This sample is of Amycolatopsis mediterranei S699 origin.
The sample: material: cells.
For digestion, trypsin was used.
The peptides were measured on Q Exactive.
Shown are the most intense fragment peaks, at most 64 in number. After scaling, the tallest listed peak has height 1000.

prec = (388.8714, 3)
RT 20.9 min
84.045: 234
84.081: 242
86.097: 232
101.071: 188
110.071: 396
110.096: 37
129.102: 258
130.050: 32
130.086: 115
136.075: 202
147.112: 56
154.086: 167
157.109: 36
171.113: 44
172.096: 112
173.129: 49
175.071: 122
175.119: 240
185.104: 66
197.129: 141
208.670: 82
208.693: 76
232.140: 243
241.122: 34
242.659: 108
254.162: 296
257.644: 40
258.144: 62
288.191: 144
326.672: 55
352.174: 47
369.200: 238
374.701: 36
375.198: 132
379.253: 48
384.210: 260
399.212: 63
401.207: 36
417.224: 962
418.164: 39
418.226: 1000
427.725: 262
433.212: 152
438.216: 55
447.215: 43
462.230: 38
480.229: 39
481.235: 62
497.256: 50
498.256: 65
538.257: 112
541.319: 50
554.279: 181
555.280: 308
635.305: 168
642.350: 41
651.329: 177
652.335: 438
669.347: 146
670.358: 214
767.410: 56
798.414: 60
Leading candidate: RPYPPGQHGR (almost certain, 99%)
Modifications: none | Elemental formula: C51H77N19O13 | Cleavages seen: 8 of 9 | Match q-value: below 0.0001 | Organism: Amycolatopsis mediterranei | Precursor neutral mass: 1163.592 Da
Peak labels:
- imm. Q-NH3, 84.045
- imm. Q, 101.071
- imm. H, 110.071
- imm. Y, 136.075
- y1-H2O, 157.109
- y1, 175.119
- y3^2, 185.104
- y2, 232.140
- b2, 254.162
- b4^2, 257.644
- y3-NH3, 352.174
- y3, 369.200
- y7^2, 374.701
- b3-H2O, 399.212
- b3, 417.224
- y4-NH3, 480.229
- y4, 497.256
- y5, 554.279
- y6, 651.329